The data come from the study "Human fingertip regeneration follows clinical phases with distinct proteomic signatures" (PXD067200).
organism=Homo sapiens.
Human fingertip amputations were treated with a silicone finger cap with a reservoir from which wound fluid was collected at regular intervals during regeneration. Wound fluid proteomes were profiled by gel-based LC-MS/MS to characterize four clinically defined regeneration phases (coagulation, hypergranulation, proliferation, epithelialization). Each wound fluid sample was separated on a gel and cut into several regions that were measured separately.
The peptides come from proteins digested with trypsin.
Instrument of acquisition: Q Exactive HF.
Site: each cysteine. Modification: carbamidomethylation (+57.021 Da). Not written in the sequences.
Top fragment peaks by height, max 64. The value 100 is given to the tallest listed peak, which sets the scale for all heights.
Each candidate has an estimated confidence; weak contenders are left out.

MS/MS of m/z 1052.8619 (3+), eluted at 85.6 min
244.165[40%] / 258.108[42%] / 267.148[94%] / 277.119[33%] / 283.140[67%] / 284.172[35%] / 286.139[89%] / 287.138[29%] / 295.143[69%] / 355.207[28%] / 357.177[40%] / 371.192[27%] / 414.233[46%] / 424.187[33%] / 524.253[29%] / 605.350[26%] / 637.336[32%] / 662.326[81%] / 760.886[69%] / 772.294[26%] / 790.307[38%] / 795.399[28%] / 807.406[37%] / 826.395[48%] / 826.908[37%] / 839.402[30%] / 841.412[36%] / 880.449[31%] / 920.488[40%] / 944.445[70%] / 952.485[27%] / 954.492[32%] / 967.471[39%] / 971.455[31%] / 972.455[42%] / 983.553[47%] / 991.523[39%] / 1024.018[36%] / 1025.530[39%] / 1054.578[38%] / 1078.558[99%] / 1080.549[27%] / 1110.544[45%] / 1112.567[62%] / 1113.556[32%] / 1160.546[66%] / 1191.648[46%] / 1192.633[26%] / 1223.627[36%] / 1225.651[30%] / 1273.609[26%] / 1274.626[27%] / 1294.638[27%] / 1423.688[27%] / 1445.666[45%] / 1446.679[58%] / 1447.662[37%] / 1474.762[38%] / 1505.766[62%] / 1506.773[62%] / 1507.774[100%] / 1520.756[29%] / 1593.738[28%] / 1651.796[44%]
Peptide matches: unknown
Measured neutral mass: 3155.564 Da